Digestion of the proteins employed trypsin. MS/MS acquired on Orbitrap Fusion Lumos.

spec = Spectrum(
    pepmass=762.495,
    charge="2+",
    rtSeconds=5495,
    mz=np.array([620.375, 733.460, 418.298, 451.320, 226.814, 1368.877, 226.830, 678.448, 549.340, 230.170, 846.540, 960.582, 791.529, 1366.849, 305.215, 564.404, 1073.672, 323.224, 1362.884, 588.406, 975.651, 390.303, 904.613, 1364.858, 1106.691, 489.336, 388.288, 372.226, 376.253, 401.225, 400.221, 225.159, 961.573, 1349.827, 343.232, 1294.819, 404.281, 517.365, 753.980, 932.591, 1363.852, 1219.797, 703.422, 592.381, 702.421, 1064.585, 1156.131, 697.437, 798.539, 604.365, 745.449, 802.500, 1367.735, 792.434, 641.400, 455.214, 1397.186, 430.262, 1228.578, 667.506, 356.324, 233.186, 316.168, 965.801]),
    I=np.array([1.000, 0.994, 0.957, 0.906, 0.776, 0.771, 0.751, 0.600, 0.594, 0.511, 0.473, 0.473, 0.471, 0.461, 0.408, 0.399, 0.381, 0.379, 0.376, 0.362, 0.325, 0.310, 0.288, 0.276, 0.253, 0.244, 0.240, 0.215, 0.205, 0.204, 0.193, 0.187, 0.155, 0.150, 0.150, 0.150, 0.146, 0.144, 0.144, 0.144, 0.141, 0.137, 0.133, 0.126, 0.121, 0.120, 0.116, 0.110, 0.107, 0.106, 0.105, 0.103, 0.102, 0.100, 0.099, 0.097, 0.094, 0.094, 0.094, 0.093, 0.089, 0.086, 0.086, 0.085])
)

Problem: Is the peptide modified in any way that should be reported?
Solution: Yes - a TMTpro tag on the N-terminus and a TMTpro tag on K8.

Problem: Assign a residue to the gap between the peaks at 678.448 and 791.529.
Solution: Difference 113.081, in line with leucine or isoleucine (L/I) (residue mass 113.084).

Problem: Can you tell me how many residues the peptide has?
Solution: 8 residues long.

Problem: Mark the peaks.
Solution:
m/z 451.320: y1 +K(tmtpro)
m/z 564.404: y2 +L
m/z 678.448: y3 +N
m/z 791.529: y4 +L
m/z 904.613: y5 +L
m/z 975.651: y6 +A
m/z 1106.691: y7 +M
m/z 418.298: b1 +(tmtpro)-L
m/z 549.340: b2 +M
m/z 620.375: b3 +A
m/z 733.460: b4 +L
m/z 846.540: b5 +L
m/z 960.582: b6 +N
m/z 1073.672: b7 +L
m/z 390.303: a1
m/z 592.381: a3
m/z 932.591: a6
m/z 753.980: prec-NH3++
m/z 316.168: int MAL
m/z 305.215: intact tag

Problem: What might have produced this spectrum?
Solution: (tmtpro)-LMALLNLK(tmtpro)
ID confidence: secure

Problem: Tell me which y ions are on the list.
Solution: y1, y2, y3, y4, y5, y6 and y7.

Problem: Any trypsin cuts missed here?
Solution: None were missed.